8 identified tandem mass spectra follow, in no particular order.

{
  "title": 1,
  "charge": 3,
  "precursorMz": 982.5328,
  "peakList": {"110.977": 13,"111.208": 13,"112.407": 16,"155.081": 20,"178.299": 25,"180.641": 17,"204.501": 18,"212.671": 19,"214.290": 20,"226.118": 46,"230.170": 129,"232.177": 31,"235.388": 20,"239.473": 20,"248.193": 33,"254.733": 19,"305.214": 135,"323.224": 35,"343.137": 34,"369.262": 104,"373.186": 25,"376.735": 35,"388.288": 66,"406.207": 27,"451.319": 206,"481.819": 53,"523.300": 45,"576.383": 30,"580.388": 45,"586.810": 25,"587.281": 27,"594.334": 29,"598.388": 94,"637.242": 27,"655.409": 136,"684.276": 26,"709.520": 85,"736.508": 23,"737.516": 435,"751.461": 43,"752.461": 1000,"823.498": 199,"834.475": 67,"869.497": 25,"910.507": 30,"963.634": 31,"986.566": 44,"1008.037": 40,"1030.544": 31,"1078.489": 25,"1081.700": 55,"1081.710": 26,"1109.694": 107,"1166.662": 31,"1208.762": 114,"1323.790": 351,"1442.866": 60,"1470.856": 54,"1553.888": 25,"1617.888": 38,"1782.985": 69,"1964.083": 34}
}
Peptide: [TMTpro]-K[TMTpro]PQFVDFM[Oxidation]NNNYAPGFK[TMTpro], probability 99%
Modifications: a TMTpro tag on the N-terminus, a TMTpro tag on K1, oxidation on M8 and a TMTpro tag on K17
Molecular formula: C118[13C]21H208N26[15N]6O35S
Peak annotations: 752.461 (y4); 737.516 (b1); 1323.790 (b6); 451.319 (y1); 823.498 (y5); 655.409 (y3); 305.214 (cleaved tag); 1208.762 (b5); 1109.694 (b4); 369.262 (b1 2+); 598.388 (y2); 709.520 (a1); 1442.866 (a7); 1081.700 (a4); 1470.856 (b7); 481.819 (b3 2+); 226.118 (internal-PQ); 986.566 (y6); 1617.888 (b8); 376.735 (y4 2+); 343.137 (internal-NNN); 587.281 (internal-PQFVD); 373.186 (internal-PQF); 1553.888 (b8-CH4SO); 155.081 (internal-PG)

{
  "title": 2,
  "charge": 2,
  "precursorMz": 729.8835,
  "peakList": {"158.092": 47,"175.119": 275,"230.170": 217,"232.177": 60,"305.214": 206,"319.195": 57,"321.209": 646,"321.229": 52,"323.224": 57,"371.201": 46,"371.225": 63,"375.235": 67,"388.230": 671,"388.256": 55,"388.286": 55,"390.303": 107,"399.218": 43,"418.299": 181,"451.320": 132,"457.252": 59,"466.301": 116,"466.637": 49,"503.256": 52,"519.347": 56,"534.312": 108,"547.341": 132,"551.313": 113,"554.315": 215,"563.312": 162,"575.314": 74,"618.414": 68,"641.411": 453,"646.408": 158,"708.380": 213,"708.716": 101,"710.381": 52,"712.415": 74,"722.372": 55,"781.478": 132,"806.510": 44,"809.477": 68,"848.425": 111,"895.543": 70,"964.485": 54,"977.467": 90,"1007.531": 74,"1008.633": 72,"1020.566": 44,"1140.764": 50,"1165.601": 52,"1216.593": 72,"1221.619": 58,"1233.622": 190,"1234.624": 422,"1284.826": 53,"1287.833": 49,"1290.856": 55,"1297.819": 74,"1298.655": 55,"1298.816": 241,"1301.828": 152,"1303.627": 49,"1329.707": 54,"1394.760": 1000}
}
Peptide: [TMTpro]-IEVYM[Oxidation]DGGVR, probability 99%
Modifications: a TMTpro tag on the N-terminus and oxidation on M5
Molecular formula: C57[13C]7H104N14[15N]2O20S
Peak annotations: 388.230 (y4); 175.119 (y1); 305.214 (cleaved tag); 418.299 (b1); 646.408 (b3); 547.341 (b2); 781.478 (a4); 848.425 (y8-CH4SO); 390.303 (a1); 977.467 (y9-CH4SO); 1007.531 (b6-CH4SO); 618.414 (a3); 809.477 (b4); 519.347 (a2); 503.256 (y5); 158.092 (y1-NH3); 371.201 (y4-NH3)

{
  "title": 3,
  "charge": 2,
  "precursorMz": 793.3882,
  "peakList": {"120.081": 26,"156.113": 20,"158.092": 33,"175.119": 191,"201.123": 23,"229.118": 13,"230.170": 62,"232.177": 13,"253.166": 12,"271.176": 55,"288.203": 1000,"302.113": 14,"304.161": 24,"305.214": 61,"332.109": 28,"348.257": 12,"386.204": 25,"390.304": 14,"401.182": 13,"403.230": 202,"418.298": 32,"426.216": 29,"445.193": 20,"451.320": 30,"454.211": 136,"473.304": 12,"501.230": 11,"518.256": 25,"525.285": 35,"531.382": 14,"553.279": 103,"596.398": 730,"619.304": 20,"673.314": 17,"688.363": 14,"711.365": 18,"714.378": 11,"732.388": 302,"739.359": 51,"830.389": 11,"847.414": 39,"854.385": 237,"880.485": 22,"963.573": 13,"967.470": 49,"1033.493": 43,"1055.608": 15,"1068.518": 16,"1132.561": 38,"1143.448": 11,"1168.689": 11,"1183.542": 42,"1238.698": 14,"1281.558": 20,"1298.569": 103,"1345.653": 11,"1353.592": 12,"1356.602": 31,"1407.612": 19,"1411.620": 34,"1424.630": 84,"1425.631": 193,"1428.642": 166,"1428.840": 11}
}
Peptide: [+304.2071]-C[+45.9877]VWDLTDDLR, probability 90%
Peak annotations: 288.203 (y2); 732.388 (y6); 854.385 (b4); 403.230 (y3); 175.119 (y1); 454.211 (b1); 1298.569 (b8); 553.279 (b2); 305.214 (cleaved tag); 271.176 (y2-NH3); 739.359 (b3); 967.470 (b5); 1033.493 (y8); 1183.542 (b7); 847.414 (y7); 1132.561 (y9); 525.285 (a2); 158.092 (y1-NH3); 426.216 (a1); 332.109 (internal-TDD); 386.204 (y3-NH3); 518.256 (y4); 201.123 (internal-DL-CO); 445.193 (internal-DLTD); 619.304 (y5); 711.365 (a3); 1068.518 (b6); 302.113 (internal-WD); 401.182 (internal-VWD); 229.118 (internal-DL); 830.389 (y7-NH3); 501.230 (y4-NH3); 714.378 (y6-H2O)

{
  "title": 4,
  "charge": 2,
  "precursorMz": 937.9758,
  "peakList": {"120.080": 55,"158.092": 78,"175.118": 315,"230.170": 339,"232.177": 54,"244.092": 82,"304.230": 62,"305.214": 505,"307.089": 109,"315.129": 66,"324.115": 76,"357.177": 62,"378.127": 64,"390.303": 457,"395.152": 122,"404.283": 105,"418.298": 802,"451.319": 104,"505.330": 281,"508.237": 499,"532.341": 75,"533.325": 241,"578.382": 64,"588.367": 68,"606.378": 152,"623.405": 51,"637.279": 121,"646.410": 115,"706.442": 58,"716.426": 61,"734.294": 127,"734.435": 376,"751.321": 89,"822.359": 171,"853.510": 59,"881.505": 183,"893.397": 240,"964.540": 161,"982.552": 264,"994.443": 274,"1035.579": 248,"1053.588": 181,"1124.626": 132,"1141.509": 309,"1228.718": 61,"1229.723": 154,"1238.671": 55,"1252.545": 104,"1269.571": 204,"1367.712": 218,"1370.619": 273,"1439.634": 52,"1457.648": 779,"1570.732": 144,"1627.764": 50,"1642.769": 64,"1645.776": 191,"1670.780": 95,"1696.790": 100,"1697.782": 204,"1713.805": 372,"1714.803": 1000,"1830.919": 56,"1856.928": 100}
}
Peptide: [+304.2071]-LSTQFTAANELAC[+45.9877]R, probability 90%
Peak annotations: 418.298 (b1); 1457.648 (y13); 305.214 (cleaved tag); 508.237 (y4); 390.303 (a1); 734.435 (b4); 175.118 (y1); 1141.509 (y10); 505.330 (b2); 994.443 (y9); 1370.619 (y12); 982.552 (b6); 1035.579 (b7-H2O); 893.397 (y8); 1367.712 (b10); 1269.571 (y11); 881.505 (b5); 1053.588 (b7); 822.359 (y7); 964.540 (b6-H2O); 606.378 (b3); 1124.626 (b8); 734.294 (y6-NH3); 395.152 (y3); 637.279 (y5); 307.089 (y2-NH3); 1252.545 (y11-NH3); 751.321 (y6); 244.092 (internal-NE); 158.092 (y1-NH3); 324.115 (y2); 588.367 (b3-H2O); 315.129 (internal-ANE); 578.382 (a3); 378.127 (y3-NH3); 357.177 (internal-NEL); 716.426 (b4-H2O); 853.510 (a5); 706.442 (a4); 1238.671 (b9); 120.080 (immonium F); 1439.634 (y13-H2O)

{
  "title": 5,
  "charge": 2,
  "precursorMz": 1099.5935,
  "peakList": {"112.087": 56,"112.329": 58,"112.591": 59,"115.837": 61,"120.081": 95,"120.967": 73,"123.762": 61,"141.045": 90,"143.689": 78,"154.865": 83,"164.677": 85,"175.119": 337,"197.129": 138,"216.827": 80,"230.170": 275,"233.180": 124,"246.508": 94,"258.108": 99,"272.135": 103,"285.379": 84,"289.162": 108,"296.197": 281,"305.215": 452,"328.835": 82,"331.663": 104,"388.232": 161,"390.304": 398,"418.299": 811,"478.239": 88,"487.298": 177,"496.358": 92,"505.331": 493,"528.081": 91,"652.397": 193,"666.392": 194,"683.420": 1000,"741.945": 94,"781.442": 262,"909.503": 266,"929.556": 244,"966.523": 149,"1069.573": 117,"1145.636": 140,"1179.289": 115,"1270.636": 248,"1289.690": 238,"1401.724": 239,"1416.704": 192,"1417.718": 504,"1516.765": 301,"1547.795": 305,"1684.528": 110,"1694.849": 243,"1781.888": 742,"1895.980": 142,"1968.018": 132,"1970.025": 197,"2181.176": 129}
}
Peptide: [TMTpro]-LSFEQGSSEFVPVVVNR, probability 99%
Modifications: a TMTpro tag on the N-terminus
Molecular formula: C93[13C]7H157N23[15N]2O30
Peak annotations: 683.420 (y6); 418.299 (b1); 505.331 (b2); 305.215 (cleaved tag); 390.304 (a1); 175.119 (y1); 296.197 (internal-VPV); 909.503 (b5); 781.442 (b4); 929.556 (y8); 1694.849 (b13-NH3); 1289.690 (y12); 666.392 (y6-NH3); 652.397 (b3); 1416.704 (b10); 487.298 (y4); 388.232 (y3); 966.523 (b6); 1145.636 (y10); 197.129 (internal-VP); 289.162 (y2); 272.135 (y2-NH3); 258.108 (internal-EQ); 120.081 (immonium F); 112.087 (immonium R-NH3)

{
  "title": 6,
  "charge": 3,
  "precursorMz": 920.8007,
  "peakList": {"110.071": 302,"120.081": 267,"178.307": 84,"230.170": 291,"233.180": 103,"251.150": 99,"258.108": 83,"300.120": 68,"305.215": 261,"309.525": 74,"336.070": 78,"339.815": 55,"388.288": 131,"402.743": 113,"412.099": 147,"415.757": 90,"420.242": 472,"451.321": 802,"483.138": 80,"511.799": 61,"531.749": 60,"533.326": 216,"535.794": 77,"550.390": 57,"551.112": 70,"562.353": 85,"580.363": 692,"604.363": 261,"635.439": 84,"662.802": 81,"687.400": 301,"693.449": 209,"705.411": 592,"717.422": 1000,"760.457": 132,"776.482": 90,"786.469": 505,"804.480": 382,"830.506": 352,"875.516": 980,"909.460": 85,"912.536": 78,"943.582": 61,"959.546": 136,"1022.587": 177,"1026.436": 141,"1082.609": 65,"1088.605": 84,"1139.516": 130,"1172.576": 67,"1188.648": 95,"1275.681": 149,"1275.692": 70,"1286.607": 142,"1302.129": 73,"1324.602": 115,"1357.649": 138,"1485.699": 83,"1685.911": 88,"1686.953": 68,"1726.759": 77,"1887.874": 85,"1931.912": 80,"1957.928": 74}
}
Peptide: [+304.2071]-DLATVAFC[+45.9877]DAQSTQEIHEK[+304.2071], probability 90%
Peak annotations: 717.422 (y3); 875.516 (b6); 451.321 (y1); 580.363 (y2); 705.411 (b4); 786.469 (b5-H2O); 420.242 (b1); 804.480 (b5); 830.506 (y4); 110.071 (immonium H); 687.400 (b4-H2O); 120.081 (immonium F); 305.215 (cleaved tag); 604.363 (b3); 533.326 (b2); 1022.587 (b7); 1275.681 (y8); 412.099 (internal-FC[+45.9877]D); 1286.607 (b9); 1357.649 (b10); 959.546 (y5); 251.150 (internal-IH); 1188.648 (y7); 415.757 (y4 2+); 776.482 (a5); 562.353 (y2-H2O); 1485.699 (b11); 258.108 (internal-QE); 483.138 (internal-AFC[+45.9877]D); 336.070 (internal-C[+45.9877]DA); 535.794 (y6-NH3 2+)

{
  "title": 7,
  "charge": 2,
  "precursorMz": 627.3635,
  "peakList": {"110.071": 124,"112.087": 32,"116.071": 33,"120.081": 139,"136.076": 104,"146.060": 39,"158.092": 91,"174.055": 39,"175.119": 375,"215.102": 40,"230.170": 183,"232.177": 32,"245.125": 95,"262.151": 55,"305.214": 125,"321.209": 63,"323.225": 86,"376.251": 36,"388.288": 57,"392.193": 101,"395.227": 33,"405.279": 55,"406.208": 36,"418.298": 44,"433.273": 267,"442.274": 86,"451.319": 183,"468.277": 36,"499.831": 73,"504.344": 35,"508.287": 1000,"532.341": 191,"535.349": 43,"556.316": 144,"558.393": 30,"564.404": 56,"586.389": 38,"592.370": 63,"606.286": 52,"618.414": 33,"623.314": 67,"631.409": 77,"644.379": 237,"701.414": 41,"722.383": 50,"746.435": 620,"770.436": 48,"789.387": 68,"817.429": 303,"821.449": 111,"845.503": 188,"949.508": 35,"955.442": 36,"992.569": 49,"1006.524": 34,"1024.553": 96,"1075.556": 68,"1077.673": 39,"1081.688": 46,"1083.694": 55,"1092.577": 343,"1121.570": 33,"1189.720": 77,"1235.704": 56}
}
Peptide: [TMTpro]-QVVDVFSR, probability 99%
Modifications: a TMTpro tag on the N-terminus
Molecular formula: C50[13C]7H93N13[15N]2O16
Peak annotations: 508.287 (y4); 746.435 (b4); 175.119 (y1); 433.273 (b1); 532.341 (b2); 845.503 (b5); 120.081 (immonium F); 305.214 (cleaved tag); 821.449 (y7); 392.193 (y3-NH3); 245.125 (y2-NH3); 158.092 (y1-NH3); 631.409 (b3); 623.314 (y5); 405.279 (a1); 262.151 (y2); 606.286 (y5-NH3); 722.383 (y6); 992.569 (b6); 215.102 (internal-VD); 504.344 (a2); 112.087 (immonium R-NH3)

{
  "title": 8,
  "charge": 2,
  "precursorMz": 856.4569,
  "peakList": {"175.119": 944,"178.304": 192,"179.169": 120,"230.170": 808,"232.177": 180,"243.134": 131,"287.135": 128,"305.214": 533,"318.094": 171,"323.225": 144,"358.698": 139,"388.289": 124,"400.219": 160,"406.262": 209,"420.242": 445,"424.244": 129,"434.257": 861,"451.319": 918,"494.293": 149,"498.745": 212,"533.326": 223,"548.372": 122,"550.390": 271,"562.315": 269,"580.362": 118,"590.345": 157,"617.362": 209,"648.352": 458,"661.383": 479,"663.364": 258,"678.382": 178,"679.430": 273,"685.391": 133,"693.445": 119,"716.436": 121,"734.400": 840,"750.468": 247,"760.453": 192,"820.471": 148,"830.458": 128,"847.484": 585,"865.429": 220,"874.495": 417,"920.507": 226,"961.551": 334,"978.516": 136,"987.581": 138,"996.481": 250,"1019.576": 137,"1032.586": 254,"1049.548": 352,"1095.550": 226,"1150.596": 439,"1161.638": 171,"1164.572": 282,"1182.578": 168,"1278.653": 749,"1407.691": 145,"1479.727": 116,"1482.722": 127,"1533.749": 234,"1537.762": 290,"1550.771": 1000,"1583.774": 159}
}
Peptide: [+304.2071]-EQTALC[+45.9877]VSILER, probability 90%
Peak annotations: 175.119 (y1); 434.257 (b1); 734.400 (b4); 1278.653 (y11); 847.484 (b5); 305.214 (cleaved tag); 1150.596 (y10); 1049.548 (y9); 1164.572 (b8-H2O); 562.315 (b2); 663.364 (b3); 996.481 (b6); 1095.550 (b7); 865.429 (y7); 406.262 (a1); 617.362 (y5); 1182.578 (b8); 400.219 (y3-NH3); 978.516 (y8); 243.134 (internal-LE); 830.458 (b5-NH3); 287.135 (y2-NH3); 716.436 (y6)

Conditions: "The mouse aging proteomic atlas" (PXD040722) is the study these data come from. Sample organism: Mus musculus. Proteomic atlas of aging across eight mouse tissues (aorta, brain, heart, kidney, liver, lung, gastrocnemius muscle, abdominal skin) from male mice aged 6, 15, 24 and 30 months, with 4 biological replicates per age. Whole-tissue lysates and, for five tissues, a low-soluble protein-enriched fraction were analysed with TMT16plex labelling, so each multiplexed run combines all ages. The protein sample was treated with trypsin for digestion. Mass spectrometer used: Orbitrap Fusion Lumos.